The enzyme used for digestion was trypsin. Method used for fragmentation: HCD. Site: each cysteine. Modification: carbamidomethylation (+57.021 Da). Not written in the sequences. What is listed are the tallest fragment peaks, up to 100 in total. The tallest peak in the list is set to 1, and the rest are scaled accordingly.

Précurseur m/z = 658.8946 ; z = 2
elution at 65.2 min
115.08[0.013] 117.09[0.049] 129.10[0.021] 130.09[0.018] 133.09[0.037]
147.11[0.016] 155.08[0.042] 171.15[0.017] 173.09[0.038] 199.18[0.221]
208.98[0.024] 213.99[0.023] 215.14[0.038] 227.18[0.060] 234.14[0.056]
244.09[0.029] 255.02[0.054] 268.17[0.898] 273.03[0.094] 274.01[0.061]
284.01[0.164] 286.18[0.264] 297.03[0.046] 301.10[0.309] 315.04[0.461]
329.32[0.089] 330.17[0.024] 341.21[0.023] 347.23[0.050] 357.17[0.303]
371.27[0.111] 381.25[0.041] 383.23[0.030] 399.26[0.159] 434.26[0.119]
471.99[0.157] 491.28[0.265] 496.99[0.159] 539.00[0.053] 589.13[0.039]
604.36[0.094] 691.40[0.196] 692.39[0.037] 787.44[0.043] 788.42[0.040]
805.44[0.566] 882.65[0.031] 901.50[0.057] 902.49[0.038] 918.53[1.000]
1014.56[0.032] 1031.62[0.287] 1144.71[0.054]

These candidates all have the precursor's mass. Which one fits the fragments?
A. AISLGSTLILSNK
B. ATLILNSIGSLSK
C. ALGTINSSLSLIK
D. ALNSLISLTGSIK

Answer B: ATLILNSIGSLSK.

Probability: 0.99
Fragment matches: 147.11 y1+ +K; 234.14 y2+ +S; 347.23 y3+ +L; 434.26 y4+ +S; 491.28 y5+ +G; 604.36 y6+ +I; 691.40 y7+ +S; 805.44 y8+ +N; 918.53 y9+ +L; 1031.62 y10+ +I; 1144.71 y11+ +L; 173.09 b2+ +AT; 286.18 b3+ +L; 399.26 b4+ +I; 129.10 y1-H2O+; 130.09 y1-NH3+; 787.44 y8-H2O+; 788.42 y8-NH3+; 901.50 y9-NH3+; 155.08 b2-H2O+; 268.17 b3-H2O+; 381.25 b4-H2O+; 371.27 a4+; 199.18 LI-CO internal; 215.14 TL internal; 227.18 LI internal